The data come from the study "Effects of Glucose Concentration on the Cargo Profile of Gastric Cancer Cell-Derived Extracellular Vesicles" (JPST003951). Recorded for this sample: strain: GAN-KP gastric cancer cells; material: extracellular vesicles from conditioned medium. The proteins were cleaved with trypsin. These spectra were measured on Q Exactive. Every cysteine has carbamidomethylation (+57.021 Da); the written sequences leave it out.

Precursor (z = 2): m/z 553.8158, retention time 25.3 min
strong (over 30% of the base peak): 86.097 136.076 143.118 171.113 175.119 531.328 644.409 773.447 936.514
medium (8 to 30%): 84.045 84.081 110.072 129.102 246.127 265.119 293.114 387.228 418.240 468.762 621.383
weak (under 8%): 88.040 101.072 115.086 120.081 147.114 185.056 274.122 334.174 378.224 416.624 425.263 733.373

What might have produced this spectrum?
AVYELLKDR
Probability correct: 0.99

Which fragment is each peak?
Imm-E-H2O 84.05, Imm-K-NH3 84.08, Imm-L/I 86.10, Imm-D 88.04, Imm-Y 136.08, a2 143.12, b2 171.11, y1 175.12, int. YE-CO 265.12, int. YE 293.11, b3 334.17, y6-H2O++ 378.22, y6++ 387.23, y3 418.24, y7++ 468.76, y4 531.33, y5 644.41, y6 773.45, y7 936.51

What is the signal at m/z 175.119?
m/z: 175.119 | Ion: y1 | Description: the last residue (R), charge 1+

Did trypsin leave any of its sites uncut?
1 (after K7).

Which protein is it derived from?
Podocalyxin (Podxl, Q9R0M4), residues 368 to 376.

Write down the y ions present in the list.
y1, y3, y4, y5, y6 and y7.